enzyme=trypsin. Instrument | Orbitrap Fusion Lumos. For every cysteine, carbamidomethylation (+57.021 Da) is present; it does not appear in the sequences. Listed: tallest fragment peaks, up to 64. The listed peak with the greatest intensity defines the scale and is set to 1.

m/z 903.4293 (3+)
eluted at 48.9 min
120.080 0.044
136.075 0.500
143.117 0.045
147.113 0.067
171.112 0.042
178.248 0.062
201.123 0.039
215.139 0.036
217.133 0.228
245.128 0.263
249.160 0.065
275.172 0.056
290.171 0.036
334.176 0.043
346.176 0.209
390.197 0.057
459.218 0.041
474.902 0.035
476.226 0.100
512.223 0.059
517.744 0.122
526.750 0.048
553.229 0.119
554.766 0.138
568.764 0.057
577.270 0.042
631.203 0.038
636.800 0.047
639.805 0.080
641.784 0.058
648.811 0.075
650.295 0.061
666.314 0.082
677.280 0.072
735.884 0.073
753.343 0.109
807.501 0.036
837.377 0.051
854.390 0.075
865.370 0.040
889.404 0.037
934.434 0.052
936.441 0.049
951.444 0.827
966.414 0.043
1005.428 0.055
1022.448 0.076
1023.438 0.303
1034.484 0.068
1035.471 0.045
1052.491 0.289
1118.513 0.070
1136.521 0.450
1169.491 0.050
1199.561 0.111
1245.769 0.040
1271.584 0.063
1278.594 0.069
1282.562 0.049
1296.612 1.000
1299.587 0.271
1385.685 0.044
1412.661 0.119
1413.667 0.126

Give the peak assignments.
147.113 y1, 275.172 y3, 390.197 y4, 553.229 y5, 666.314 y6, 753.343 y7, 854.390 y8, 951.444 y9, 476.226 y9²⁺, 1052.491 y10, 526.750 y10²⁺, 1199.561 y11, 1296.612 y12, 648.811 y12²⁺, 459.218 b5, 837.377 b8, 966.414 b9, 1023.438 b10, 512.223 b10²⁺, 1136.521 b11, 568.764 b11²⁺, 1299.587 b12, 650.295 b12²⁺, 1412.661 b13, 201.123 y2-NH3, 1034.484 y10-H2O, 1035.471 y10-NH3, 517.744 y10-H2O²⁺, 1278.594 y12-H2O, 639.805 y12-H2O²⁺, 1005.428 b10-H2O, 1118.513 b11-H2O, 1282.562 b12-NH3, 641.784 b12-NH3²⁺, 1271.584 a12, 143.117 GL-CO internal, 171.112 GL internal, 217.133 PF-CO internal, 245.128 PF internal, 334.176 GLY internal, 346.176 PFT internal, 677.280 PTSIM[Dioxidation]D internal, 120.080 immonium F, 136.075 immonium Y, 1413.667 b13 isotope

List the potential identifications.
ASDGKTNYEGLYIPFTPTSIM[Dioxidation]DGAK
Match probability: 0.90

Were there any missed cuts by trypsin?
1 missed, following K5.